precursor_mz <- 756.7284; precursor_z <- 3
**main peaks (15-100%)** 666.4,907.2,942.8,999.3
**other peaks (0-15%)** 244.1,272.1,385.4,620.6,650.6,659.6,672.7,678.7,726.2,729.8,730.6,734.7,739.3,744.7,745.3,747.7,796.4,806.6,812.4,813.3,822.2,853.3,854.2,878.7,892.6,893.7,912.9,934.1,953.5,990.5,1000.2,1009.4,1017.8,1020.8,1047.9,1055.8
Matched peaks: 244.1: a2 | 272.1: b2 | 666.4: y17+++ | 806.6: y6 | 878.7: y14++ | 907.2: y15++ | 942.8: y16++ | 999.3: y17++ | 1055.8: y18++
Match: (cam)-TLLAGLQQNHTLDFQEQVR 0.75
Measured neutral mass: 2267.163 Da

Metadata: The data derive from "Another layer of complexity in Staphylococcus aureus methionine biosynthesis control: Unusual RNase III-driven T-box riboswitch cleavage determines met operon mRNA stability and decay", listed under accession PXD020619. Sample species: Staphylococcus aureus subsp. aureus str. Newman. Sample conditions: strain: Newman; material: cells; medium: chemically defined medium without methionine; treatment: methionine addition after methionine deprivation; dose: 10 mM methionine. Digestion protease: trypsin. MS2 resolution: low (0.5 m/z tolerance).